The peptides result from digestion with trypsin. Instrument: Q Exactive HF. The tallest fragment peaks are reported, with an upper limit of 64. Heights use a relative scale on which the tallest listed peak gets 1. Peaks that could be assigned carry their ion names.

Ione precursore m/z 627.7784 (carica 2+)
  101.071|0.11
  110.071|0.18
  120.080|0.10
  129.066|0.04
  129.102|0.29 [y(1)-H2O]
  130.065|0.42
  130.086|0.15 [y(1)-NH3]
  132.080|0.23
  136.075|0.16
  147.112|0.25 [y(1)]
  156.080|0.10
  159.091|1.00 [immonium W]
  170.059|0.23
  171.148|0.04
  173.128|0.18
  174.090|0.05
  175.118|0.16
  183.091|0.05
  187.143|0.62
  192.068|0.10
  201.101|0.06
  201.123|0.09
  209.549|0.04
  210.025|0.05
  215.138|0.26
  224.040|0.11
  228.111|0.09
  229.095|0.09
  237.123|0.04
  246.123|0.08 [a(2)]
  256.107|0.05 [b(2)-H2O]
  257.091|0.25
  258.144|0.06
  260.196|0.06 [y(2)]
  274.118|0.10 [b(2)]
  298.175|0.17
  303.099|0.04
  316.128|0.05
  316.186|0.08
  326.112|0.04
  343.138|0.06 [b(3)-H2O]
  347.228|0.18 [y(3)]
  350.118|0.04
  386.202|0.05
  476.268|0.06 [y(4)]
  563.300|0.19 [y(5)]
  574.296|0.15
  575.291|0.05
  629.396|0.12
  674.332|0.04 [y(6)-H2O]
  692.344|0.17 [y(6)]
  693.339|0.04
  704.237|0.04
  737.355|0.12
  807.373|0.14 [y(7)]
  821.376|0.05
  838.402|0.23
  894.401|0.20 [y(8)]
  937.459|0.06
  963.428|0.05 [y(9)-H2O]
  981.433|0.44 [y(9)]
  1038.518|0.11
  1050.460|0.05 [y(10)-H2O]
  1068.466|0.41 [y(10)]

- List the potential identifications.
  {"WSSSDESESLK": "99%"}
Apparently also in the isolation window: TLTVTYGNQQK [z=2] - 215.138 [b(2)] | 316.186 [b(3)] | 574.296 [y(5)] | 737.355 [y(6)] | 838.402 [y(7)] | 1038.518 [y(9)]